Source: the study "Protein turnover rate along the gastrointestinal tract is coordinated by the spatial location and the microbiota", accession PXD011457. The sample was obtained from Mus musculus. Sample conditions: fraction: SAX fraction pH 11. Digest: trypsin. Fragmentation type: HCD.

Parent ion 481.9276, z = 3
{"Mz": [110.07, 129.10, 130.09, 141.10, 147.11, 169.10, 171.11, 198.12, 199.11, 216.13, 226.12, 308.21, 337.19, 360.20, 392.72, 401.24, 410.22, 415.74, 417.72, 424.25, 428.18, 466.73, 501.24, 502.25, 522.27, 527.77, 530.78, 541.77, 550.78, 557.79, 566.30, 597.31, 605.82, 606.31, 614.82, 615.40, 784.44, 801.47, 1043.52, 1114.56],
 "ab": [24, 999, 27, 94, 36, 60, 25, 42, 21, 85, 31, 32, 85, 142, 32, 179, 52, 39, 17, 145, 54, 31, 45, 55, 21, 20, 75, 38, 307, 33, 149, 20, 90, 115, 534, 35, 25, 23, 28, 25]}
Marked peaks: 147.11: y1, 308.21: y5 2+, 801.47: y7, 401.24: y7 2+, 530.78: y10 2+, 566.30: y11 2+, 614.82: y12 2+, 410.22: y12 3+, 216.13: b2, 129.10: y1-H2O, 130.09: y1-NH3, 784.44: y7-NH3, 392.72: y7-NH3 2+, 1043.52: y10-NH3, 522.27: y10-NH3 2+, 1114.56: y11-NH3, 557.79: y11-NH3 2+, 605.82: y12-H2O 2+, 606.31: y12-NH3 2+, 198.12: b2-H2O, 199.11: b2-NH3, 141.10: int. PA-CO, 169.10: int. PA, 226.12: int. PAG, 428.18: int. PAGSD
Call: SKPAGSDGERRGVK
Assignment confidence: probable
Mods: none
Formula: C58H102N22O21
Protein match: Heterogeneous nuclear ribonucleoprotein U-like protein 2 (Hnrnpul2, Q00PI9)